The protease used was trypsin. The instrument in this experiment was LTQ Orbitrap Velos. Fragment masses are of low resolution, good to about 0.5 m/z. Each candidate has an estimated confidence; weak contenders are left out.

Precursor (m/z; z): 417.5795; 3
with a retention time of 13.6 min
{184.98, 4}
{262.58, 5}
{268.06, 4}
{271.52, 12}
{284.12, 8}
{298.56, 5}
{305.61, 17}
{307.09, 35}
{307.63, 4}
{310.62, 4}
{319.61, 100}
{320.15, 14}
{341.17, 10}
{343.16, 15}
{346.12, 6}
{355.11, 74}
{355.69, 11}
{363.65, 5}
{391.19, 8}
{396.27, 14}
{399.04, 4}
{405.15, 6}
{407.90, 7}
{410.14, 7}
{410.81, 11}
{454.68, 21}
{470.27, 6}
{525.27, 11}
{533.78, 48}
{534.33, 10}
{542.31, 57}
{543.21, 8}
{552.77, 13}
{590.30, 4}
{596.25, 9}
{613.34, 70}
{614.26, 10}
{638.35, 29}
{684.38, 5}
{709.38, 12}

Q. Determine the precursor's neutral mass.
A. 1249.717 Da. Working: subtract the proton mass 1.00728 from the m/z, then multiply by 3.

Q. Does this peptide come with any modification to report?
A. No, none to report.

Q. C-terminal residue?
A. K = lysine.

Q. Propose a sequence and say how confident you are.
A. ALREPAAQAPVK
Reliability: firm, 99%

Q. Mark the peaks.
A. 542.31 (y(5)), 613.34 (y(6)), 307.09 (y(6) 2+), 684.38 (y(7)), 391.19 (y(8) 2+), 533.78 (y(10) 2+), 590.30 (y(11) 2+), 184.98 (b(2)), 341.17 (b(3)), 470.27 (b(4)), 284.12 (b(5) 2+), 638.35 (b(6)), 319.61 (b(6) 2+), 709.38 (b(7)), 355.11 (b(7) 2+), 454.68 (b(9) 2+), 552.77 (b(11) 2+), 396.27 (y(4)-H2O), 310.62 (b(6)-H2O 2+), 343.16 (y(3) or y(7) 2+), 543.21 (y(5) 13C), 614.26 (y(6) 13C)

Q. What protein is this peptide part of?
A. Immunoglobulin delta heavy chain (P0DOX3), residues 392 to 403; it is shared, with other genes numbering 1.

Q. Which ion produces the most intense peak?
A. Peak at m/z 319.61, assigned b(6) 2+: the first 6 residues (ALREPA), charge 2+.